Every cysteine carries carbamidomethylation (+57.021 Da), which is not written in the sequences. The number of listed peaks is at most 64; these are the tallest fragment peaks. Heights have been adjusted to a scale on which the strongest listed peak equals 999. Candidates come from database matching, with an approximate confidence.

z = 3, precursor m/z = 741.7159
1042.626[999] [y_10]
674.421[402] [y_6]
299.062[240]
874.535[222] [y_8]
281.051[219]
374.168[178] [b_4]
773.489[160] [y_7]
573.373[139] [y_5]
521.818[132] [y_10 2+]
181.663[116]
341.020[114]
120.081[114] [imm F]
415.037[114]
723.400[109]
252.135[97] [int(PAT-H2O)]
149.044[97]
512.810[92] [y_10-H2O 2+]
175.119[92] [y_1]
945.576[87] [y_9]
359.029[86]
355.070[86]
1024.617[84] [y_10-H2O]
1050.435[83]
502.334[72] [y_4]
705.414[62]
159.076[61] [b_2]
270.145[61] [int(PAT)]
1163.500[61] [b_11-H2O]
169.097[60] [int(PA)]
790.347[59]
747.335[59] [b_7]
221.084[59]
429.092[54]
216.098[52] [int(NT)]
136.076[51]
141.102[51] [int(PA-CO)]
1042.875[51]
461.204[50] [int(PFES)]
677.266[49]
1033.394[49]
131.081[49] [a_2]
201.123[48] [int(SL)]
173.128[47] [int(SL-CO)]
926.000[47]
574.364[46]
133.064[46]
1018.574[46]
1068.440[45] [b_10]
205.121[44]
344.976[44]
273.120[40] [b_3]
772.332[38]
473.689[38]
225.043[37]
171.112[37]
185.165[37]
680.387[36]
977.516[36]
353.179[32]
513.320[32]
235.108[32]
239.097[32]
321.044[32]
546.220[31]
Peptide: SANTPFESM(+15.99)SLPATVTATLLR (confidence 0.99)
PTMs: oxidation on M9 | Molecular formula: C96H159N25O33S | Monoisotopic mass: 2222.1253 Da | Mass error: +0.3 ppm | Share of listed intensity explained: 59% | Bonds covered: 13 of 20 | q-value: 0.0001 | Protein match: Dihydroorotase (pyrC, P9WHL3) | Residues: 398-418 | Precursor neutral mass: 2222.126 Da | Residues whose order the peaks leave open: S1-A2, P5-E7, S8-S10, T18-L20

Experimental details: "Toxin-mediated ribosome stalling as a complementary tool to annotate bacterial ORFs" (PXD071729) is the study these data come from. Species sampled: Mycobacterium tuberculosis H37Rv. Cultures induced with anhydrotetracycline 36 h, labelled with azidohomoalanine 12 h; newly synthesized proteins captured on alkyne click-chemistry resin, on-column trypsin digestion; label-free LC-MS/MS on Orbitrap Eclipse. Protease: trypsin. Instrument of acquisition: Orbitrap Eclipse.